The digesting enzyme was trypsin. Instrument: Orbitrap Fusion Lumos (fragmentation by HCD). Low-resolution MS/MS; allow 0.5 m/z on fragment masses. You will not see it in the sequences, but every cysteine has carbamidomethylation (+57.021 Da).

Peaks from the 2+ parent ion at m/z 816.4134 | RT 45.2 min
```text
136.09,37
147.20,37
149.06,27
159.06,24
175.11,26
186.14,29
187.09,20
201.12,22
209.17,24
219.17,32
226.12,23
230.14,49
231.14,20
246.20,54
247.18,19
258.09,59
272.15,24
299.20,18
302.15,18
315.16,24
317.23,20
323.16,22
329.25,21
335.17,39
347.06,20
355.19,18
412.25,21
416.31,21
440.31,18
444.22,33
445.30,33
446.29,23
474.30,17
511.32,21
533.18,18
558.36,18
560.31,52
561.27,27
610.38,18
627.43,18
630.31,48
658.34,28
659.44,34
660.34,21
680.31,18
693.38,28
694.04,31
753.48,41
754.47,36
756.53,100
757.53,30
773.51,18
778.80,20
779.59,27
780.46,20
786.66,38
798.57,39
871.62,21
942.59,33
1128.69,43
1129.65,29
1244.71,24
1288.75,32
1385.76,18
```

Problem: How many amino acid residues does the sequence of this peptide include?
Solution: The peptide is 15 residues long.

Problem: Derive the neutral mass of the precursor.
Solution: 1630.812 Da, calculated as (m/z − 1.00728) × 2.

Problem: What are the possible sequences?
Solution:
  VFPCGEADPTIQAVK - 0.99

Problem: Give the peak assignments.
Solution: [(147.20, "y1"), (246.20, "y2"), (317.23, "y3"), (445.30, "y4"), (558.36, "y5"), (659.44, "y6"), (756.53, "y7"), (871.62, "y8"), (942.59, "y9"), (1128.69, "y11"), (1288.75, "y12"), (1385.76, "y13"), (693.38, "y13++"), (247.18, "b2"), (561.27, "b5"), (299.20, "y3-H2O"), (219.17, "a2"), (757.53, "y7 13C"), (1129.65, "y11 13C")]